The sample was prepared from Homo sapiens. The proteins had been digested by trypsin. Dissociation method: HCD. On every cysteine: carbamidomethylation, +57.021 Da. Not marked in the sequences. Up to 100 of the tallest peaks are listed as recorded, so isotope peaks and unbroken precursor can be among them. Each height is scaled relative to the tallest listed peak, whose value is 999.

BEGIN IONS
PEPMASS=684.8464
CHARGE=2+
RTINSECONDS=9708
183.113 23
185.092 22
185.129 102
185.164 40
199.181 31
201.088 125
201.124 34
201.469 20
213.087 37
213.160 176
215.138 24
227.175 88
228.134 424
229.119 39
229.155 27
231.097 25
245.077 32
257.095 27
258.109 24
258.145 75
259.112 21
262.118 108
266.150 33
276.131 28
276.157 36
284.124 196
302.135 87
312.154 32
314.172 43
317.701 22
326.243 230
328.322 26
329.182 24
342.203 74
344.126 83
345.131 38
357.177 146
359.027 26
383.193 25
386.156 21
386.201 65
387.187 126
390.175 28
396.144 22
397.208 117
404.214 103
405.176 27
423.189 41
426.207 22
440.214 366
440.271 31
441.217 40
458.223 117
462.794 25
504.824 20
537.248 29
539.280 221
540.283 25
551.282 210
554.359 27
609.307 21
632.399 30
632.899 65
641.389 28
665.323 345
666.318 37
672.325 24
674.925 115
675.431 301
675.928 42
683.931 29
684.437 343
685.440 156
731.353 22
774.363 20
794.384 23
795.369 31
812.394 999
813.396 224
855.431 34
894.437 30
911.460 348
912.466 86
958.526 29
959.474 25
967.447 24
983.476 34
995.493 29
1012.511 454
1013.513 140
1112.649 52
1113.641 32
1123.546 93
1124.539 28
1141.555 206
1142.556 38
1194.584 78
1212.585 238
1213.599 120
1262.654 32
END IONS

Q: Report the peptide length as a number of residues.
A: Residue count: 11.

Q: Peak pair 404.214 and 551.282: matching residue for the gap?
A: The interval measures 147.068 and matches phenylalanine (F), residue mass 147.068.

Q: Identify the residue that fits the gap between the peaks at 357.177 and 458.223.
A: The gap amounts to 101.046; the matching residue is threonine (T) at residue mass 101.048.

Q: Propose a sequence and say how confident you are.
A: (carb)-LAETVFNFQEK (0.99)

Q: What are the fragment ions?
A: 183.11: internal TV-H2O | 201.09: internal AE | 201.12: internal TV | 213.09: internal ET-H2O | 228.13: b2 | 231.10: internal ET | 258.11: internal QE | 258.15: y2-H2O | 262.12: internal FN | 276.16: y2 | 284.12: internal AET-H2O | 302.14: internal AET | 329.18: a3 | 357.18: b3 | 386.20: y3-H2O | 387.19: y3-NH3 | 390.18: internal NFQ | 404.21: y3 | 405.18: internal FQE | 440.21: b4-H2O | 441.22: b4-H2O M+1 | 458.22: b4 | 537.25: internal FNFQ | 539.28: b5-H2O | 540.28: b5-H2O M+1 | 551.28: y4 | 665.32: y5 | 794.38: y6-H2O | 795.37: y6-NH3 | 812.39: y6 | 813.40: y6 M+1 | 894.44: y7-NH3 | 911.46: y7 | 912.47: y7 M+1 | 995.49: y8-NH3 | 1012.51: y8 | 1013.51: y8 M+1 | 1123.55: y9-H2O | 1141.56: y9 | 1142.56: y9 M+1 | 1194.58: y10-H2O | 1212.59: y10 | 1213.60: y10 M+1

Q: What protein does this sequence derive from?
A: Cytoplasmic dynein 1 heavy chain 1 (DYNC1H1, Q14204), residues 836 to 846.